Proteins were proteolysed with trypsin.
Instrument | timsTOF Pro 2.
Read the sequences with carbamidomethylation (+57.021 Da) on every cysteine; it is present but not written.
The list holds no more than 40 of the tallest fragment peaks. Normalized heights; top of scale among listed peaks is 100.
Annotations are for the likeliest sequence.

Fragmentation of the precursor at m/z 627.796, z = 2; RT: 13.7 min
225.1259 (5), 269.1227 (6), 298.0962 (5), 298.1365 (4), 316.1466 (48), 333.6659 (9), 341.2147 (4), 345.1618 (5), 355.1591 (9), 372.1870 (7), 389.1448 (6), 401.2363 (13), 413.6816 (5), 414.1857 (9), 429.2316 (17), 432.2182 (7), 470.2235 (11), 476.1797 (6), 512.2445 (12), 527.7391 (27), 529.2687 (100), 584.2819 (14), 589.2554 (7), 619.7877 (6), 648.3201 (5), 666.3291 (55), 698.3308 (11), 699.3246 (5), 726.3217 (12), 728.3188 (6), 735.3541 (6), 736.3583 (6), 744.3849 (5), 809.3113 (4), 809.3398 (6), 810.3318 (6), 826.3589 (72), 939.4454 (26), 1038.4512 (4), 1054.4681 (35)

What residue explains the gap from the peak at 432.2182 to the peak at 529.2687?
The step is 97.0505; proline (P) has residue mass 97.0528 and matches it.

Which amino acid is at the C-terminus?
R, that is, arginine.

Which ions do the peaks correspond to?
| m/z | ion |
|---|---|
| 432.2182 | y3 |
| 529.2687 | y4 |
| 666.3291 | y5 |
| 333.6659 | y5++ |
| 826.3589 | y6 |
| 413.6816 | y6++ |
| 939.4454 | y7 |
| 470.2235 | y7++ |
| 1054.4681 | y8 |
| 527.7391 | y8++ |
| 584.2819 | y9++ |
| 316.1466 | b3 |
| 429.2316 | b4 |
| 589.2554 | b5 |
| 726.3217 | b6 |
| 512.2445 | y4-NH3 |
| 648.3201 | y5-H2O |
| 809.3398 | y6-NH3 |
| 298.1365 | b3-H2O |
| 401.2363 | a4 |
| 298.0962 | internal-CH |
| 355.1591 | internal-PQE |
| 389.1448 | internal-DIC |

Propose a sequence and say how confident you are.
* SLDICHPQER, probability 0.99

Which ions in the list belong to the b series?
b3, b4, b5 and b6.

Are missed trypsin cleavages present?
No site was missed.